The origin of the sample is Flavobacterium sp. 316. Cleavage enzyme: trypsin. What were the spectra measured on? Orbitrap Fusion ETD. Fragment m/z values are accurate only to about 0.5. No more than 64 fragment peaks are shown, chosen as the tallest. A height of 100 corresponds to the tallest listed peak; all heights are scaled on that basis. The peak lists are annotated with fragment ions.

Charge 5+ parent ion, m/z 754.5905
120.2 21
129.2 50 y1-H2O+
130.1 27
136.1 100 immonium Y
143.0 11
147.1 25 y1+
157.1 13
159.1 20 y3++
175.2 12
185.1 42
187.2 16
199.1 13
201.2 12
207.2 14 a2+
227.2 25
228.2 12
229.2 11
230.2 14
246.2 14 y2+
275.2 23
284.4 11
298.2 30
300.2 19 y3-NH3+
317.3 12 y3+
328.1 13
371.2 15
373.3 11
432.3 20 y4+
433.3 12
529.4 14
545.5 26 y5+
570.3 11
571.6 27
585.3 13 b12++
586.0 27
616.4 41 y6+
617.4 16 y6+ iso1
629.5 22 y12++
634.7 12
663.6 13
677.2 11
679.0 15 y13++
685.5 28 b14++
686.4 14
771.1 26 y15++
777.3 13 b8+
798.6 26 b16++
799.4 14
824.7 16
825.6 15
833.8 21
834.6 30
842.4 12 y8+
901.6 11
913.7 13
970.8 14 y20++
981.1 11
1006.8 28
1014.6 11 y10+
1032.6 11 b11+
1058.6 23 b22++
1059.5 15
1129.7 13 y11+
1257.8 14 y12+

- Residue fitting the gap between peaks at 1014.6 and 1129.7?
  Taking the difference yields 115.1, in agreement with aspartate (D), residue mass 115.0.

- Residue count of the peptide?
  The peptide is 38 residues long.

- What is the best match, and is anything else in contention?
  FSGGSHGFVVGHVTPEAYDGGGIALVKDGDLIAIDAVK, almost certain

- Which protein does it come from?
  Dihydroxy-acid dehydratase (ilvD, A0AAC9D341, Flavobacterium anhuiense), residues 471 to 508.

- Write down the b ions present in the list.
  b8, b11, b12, b14, b16 and b22.

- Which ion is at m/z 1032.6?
  Assignment for m/z 1032.6: b11+, i.e. the first 11 residues (FSGGSHGFVVG), charge 1+.

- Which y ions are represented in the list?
  y1, y2, y3, y4, y5, y6, y8, y10, y11, y12, y13, y15 and y20.